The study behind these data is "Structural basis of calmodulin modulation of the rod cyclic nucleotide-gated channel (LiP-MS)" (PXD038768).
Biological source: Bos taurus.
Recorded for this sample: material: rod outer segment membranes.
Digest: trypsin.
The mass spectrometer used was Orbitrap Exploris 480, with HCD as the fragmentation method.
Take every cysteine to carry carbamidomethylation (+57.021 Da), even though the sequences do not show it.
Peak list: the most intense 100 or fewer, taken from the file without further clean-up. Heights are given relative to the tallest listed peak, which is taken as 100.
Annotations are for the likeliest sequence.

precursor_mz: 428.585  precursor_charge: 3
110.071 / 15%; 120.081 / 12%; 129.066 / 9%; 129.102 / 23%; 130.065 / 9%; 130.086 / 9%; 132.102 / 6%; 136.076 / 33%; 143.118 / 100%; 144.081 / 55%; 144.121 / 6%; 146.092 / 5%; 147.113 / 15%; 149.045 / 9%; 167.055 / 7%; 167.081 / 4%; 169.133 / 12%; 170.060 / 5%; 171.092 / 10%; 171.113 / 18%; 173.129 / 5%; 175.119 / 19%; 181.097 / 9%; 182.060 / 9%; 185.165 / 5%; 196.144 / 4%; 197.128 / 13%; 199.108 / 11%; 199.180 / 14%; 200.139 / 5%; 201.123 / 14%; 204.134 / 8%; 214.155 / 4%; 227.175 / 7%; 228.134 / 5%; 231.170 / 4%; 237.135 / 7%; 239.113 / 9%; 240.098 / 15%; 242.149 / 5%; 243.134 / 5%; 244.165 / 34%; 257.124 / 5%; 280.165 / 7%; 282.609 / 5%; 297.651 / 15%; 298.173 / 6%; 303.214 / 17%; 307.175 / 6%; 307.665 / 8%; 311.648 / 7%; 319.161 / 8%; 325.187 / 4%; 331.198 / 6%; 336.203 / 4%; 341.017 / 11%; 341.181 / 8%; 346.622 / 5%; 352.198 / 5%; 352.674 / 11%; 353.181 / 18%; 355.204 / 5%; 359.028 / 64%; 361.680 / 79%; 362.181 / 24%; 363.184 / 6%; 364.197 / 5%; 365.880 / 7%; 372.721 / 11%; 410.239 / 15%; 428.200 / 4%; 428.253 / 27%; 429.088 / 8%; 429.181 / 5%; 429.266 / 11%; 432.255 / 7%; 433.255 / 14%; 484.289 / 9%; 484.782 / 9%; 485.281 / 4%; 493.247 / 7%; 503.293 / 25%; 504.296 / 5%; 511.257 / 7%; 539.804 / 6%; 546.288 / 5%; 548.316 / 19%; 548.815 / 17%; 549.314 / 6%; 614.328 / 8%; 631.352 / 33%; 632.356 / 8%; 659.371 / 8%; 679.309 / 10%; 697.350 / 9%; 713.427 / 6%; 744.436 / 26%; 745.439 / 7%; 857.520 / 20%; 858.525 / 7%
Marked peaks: 143.118 a2; 144.121 a2 13C; 171.113 b2; 175.119 y1; 303.214 y2; 307.175 y5-H2O^2+; 307.665 y5-NH3^2+; 372.721 y6^2+; 432.255 y3; 484.289 y8-H2O^2+; 484.782 y8-NH3^2+; 485.281 y4-H2O; 503.293 y4; 504.296 y4 13C; 548.316 y9-H2O^2+; 548.815 y9-H2O^2+ 13C; 549.314 y9-H2O^2+ 13C2; 614.328 y5-NH3; 631.352 y5; 632.356 y5 13C; 744.436 y6; 745.439 y6 13C; 857.520 y7; 858.525 y7 13C
Putative peptide: GIQQLLQAEKR
Probability correct: 99%
Other contenders: -
Mods: none; Calculated monoisotopic mass: 1282.7357 Da; Intensity explained: 31%; Cleavages seen: 8 of 10; Termini: one end was not made by the enzyme; Order not fixed by the main ion series: G1-I2